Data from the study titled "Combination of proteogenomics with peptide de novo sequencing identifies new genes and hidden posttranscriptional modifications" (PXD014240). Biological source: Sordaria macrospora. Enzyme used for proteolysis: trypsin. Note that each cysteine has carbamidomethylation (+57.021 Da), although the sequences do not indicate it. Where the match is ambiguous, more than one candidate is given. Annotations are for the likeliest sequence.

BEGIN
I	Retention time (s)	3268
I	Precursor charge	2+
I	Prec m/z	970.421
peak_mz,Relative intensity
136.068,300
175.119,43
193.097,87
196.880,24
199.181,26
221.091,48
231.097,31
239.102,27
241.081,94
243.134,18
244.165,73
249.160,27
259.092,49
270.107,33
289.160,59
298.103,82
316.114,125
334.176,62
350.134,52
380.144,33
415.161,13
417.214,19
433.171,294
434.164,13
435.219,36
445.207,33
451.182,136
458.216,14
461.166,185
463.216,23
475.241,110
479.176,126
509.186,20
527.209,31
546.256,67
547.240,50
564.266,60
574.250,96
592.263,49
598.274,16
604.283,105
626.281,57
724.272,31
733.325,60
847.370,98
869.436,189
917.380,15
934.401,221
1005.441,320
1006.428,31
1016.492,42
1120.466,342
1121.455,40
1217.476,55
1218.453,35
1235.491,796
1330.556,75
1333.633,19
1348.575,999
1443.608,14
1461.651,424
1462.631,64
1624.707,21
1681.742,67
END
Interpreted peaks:
175.119	y1
289.160	y2
475.241	y3
604.283	y4
733.325	y5
847.370	y6
934.401	y7
1005.441	y8
1120.466	y9
1235.491	y10
1348.575	y11
1461.651	y12
1624.707	y13
1681.742	y14
259.092	b2
316.114	b3
479.176	b4
592.263	b5
1006.428	b9
458.216	y3-NH3
1217.476	y10-H2O
1218.453	y10-NH3
1330.556	y11-H2O
241.081	b2-H2O
298.103	b3-H2O
461.166	b4-H2O
574.250	b5-H2O
917.380	b8-H2O
231.097	a2
451.182	a4
564.266	a5
193.097	internal GY-CO
221.091	internal GY
334.176	internal GYI
350.134	internal EGY
463.216	internal EGYI
Best candidate: EEGYILDDASNEEWNR, 0.99
Mods: none
Explained intensity: 76%
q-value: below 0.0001
Protein match: DNA ligase (SMACR_00082, A0A8S8ZKB7)
Residues: 425-440
Taxon: Sordaria macrospora